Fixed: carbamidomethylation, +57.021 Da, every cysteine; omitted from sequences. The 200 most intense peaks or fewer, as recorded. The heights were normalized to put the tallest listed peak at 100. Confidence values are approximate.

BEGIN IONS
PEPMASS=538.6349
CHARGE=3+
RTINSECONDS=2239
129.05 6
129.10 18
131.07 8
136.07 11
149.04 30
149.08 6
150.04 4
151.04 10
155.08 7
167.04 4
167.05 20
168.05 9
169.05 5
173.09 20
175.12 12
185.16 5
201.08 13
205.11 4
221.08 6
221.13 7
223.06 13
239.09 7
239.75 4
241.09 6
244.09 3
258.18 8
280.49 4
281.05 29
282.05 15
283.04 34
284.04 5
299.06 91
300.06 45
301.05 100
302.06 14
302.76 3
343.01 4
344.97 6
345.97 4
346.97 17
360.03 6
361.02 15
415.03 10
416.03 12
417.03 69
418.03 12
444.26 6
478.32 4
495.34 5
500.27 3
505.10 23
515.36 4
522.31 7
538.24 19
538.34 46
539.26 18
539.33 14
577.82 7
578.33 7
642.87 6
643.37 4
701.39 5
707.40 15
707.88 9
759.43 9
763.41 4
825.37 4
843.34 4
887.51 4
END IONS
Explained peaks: y1 +R = 175.12; y4 +LKV = 515.36; y4++ = 258.18; y6 +ED = 759.43; y7 +K = 887.51; y7++ = 444.26; y9++ +GV = 522.31; y12++ +ELQ = 707.40; b2 +AE = 201.08; y10-NH3++ = 577.82; y13-NH3++ = 763.41; a2 = 173.09; y10-NH3++ iso1 = 578.33
Match: AEELQGVKEDLKVR (confidence 90%)
Mods: none; Chemical formula: C69H120N20O24; Matched intensity: 12%; Bond coverage: 6 of 13

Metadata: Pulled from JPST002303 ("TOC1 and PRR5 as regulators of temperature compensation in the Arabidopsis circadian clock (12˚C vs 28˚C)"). Source species: Arabidopsis thaliana. The peptides result from digestion with trypsin. The fragmentation method was HCD, and the measurements were made on Orbitrap Exploris 480.